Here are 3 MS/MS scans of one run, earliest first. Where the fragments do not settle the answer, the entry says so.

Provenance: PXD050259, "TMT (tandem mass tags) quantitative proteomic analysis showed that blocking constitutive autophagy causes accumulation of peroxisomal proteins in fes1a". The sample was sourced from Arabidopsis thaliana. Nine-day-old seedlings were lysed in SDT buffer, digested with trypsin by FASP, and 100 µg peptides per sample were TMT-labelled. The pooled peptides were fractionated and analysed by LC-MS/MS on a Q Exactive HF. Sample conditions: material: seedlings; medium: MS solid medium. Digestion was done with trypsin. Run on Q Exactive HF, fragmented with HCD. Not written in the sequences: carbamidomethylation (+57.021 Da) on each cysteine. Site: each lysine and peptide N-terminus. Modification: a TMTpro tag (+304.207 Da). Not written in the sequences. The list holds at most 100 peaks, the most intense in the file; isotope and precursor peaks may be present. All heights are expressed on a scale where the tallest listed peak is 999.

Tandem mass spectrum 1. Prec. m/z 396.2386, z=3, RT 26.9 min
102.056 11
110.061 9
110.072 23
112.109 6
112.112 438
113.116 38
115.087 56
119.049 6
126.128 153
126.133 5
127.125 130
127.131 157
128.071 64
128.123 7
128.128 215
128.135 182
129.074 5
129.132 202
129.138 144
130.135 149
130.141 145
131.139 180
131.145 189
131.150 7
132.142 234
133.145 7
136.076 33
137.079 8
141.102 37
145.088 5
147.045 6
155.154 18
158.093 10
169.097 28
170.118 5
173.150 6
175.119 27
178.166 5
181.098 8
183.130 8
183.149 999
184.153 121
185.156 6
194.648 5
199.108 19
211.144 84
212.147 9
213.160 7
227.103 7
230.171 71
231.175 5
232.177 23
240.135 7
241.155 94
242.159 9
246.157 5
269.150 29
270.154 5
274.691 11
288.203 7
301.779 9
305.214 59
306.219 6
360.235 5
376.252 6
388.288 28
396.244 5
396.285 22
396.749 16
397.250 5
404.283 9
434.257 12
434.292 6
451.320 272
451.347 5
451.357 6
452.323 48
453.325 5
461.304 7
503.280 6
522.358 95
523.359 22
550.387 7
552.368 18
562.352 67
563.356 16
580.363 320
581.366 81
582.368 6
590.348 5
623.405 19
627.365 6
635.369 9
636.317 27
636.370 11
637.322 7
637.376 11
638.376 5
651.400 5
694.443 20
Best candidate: no peptide assigned

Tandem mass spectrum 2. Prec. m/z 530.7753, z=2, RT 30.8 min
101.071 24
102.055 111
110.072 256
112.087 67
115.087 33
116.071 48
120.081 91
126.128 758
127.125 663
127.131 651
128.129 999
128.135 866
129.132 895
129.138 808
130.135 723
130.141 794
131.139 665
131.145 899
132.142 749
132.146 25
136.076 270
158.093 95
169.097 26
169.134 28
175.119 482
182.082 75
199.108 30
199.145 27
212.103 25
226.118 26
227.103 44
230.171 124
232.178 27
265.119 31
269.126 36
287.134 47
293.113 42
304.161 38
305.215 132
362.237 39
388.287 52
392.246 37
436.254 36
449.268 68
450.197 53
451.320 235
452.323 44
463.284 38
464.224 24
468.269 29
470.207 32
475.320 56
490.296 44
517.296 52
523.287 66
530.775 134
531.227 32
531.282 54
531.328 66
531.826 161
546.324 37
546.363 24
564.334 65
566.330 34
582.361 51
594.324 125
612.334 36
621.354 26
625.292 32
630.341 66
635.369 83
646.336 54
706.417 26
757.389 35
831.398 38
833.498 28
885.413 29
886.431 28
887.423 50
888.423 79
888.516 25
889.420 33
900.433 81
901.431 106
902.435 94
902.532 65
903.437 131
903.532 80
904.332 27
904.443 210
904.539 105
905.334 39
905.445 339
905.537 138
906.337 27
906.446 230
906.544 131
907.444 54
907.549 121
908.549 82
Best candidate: no confident match

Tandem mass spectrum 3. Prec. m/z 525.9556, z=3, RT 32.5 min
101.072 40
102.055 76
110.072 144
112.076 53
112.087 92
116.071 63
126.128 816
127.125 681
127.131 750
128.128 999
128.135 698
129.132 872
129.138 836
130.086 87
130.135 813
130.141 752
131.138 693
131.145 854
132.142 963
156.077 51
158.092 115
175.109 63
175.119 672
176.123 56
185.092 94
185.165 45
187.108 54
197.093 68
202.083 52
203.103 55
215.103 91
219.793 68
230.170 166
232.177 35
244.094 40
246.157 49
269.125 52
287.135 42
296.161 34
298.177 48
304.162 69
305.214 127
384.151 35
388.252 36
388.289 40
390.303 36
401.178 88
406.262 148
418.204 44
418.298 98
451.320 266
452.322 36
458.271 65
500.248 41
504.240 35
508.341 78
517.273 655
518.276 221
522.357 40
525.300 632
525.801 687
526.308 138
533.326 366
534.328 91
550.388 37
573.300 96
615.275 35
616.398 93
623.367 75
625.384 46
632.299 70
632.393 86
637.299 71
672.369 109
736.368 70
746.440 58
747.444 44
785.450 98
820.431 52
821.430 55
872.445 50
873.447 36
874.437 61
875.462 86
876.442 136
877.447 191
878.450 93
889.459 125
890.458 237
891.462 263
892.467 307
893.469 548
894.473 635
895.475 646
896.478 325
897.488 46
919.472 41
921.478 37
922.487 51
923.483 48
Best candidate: none found